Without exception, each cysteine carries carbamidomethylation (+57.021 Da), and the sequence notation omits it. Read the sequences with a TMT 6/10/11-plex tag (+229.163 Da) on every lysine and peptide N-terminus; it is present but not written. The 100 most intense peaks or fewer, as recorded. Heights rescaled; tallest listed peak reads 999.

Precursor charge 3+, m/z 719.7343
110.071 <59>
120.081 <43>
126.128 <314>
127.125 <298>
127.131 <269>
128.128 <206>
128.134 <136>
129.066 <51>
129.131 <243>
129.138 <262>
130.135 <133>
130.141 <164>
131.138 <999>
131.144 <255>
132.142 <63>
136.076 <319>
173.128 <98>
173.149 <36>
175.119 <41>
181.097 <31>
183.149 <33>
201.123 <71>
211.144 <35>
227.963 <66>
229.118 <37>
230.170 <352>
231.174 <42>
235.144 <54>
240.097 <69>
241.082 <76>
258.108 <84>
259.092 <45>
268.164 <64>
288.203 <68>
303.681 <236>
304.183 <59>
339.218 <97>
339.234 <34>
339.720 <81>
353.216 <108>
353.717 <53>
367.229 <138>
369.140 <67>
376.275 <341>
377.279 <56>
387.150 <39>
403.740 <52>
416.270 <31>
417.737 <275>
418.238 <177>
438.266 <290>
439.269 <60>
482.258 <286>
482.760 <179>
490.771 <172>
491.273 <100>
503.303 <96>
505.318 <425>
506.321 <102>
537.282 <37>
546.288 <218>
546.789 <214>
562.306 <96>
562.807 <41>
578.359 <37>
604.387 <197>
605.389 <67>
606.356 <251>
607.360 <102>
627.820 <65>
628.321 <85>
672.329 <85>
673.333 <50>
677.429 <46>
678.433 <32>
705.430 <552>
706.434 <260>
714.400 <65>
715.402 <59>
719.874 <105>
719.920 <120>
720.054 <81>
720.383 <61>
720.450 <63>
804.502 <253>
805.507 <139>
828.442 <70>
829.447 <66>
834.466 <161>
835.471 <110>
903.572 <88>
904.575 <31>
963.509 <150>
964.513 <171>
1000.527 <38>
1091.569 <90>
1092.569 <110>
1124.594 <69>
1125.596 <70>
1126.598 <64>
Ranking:
* HAPAVEEQYVVTVEK - near certain, 99%
PTMs: only the fixed ones | Molecular formula: C92[13C]8H159N21[15N]2O29 | Calculated monoisotopic mass: 2156.1883 Da | Error: -3.4 ppm | Share of listed intensity explained: 83% | Backbone bonds with an ion: 13 of 14 | Source protein: CAP, isoform R (CAP, Q966V0) | Residues: 865-879 | Protein's organism: Drosophila melanogaster | Precursor neutral mass: 2156.181 Da | Order taken from the database: V11-T12
Ion assignments: 376.275 y1, 505.318 y2, 604.387 y3, 804.502 y5, 903.572 y6, 367.229 b1, 438.266 b2, 268.164 b3 2+, 606.356 b4, 303.681 b4 2+, 705.430 b5, 353.216 b5 2+, 834.466 b6, 417.737 b6 2+, 963.509 b7, 482.258 b7 2+, 1091.569 b8, 546.288 b8 2+, 627.820 b9 2+, 537.282 b8-H2O 2+, 339.234 a1, 578.359 a4, 677.429 a5, 173.128 internal-VT-CO, 201.123 internal-VT, 229.118 internal-VE, 240.097 internal-EQ-H2O, 241.082 internal-EE-H2O, 258.108 internal-EQ, 259.092 internal-EE, 369.140 internal-EEQ-H2O, 387.150 internal-EEQ, 110.071 imm H, 136.076 imm Y, 230.170 whole tag, 126.128 reporter ion, 127.125 reporter ion, 127.131 reporter ion, 128.128 reporter ion, 128.134 reporter ion, 129.131 reporter ion, 129.138 reporter ion, 130.135 reporter ion, 130.141 reporter ion, 131.138 reporter ion, 131.144 reporter ion, 132.142 reporter ion M+1, 231.174 whole tag M+1, 304.183 b4 2+ M+1, 353.717 b5 2+ M+1, 377.279 y1 M+1, 418.238 b6 2+ M+1, 439.269 b2 M+1, 482.760 b7 2+ M+1, 506.321 y2 M+1, 546.789 b8 2+ M+1, 605.389 y3 M+1, 607.360 b4 M+1, 628.321 b9 2+ M+1, 678.433 a5 M+1, 706.434 b5 M+1, 805.507 y5 M+1, 835.471 b6 M+1, 904.575 y6 M+1, 964.513 b7 M+1, 1092.569 b8 M+1

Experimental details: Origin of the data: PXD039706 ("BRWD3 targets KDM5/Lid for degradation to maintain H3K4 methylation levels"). The biological material was derived from Drosophila melanogaster. Sample details: material: embryos; time: 18-24 h after egg laying; extract: anti-HA immunoprecipitation; mixed conditions: BRWD3-HA IP and Oregon-R control IP, 3 replicates each. Peptides were generated by digestion with trypsin. The instrument in this experiment was Orbitrap Fusion; ions were fragmented by HCD.